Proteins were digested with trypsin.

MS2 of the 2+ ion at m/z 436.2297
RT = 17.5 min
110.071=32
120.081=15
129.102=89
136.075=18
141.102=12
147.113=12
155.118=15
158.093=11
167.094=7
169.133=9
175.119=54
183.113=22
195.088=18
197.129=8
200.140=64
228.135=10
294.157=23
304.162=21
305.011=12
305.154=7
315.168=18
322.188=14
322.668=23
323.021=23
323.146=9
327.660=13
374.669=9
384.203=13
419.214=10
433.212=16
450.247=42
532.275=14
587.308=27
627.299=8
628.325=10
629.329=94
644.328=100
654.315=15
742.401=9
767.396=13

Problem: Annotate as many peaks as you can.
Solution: 175.119 y(1), 322.188 y(2), 450.247 y(3), 587.308 y(4), 294.157 y(4)(2+), 644.328 y(5), 322.668 y(5)(2+), 228.135 b(2), 158.093 y(1)-NH3, 627.299 y(5)-NH3, 200.140 a(2), 167.094 internal-GH-CO, 195.088 internal-GH, 323.146 internal-GHQ, 110.071 immonium H, 120.081 immonium F

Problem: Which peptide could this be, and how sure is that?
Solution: NLGHQFR [confident, 99%]

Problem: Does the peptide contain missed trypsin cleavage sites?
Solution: Missed cleavages: none.

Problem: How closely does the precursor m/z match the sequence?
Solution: That is an error of -1.4 ppm, since the calculated m/z is 436.2303.

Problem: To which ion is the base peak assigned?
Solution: m/z 644.328 is due to y(5), that is, the last 5 residues (GHQFR), charge 1+.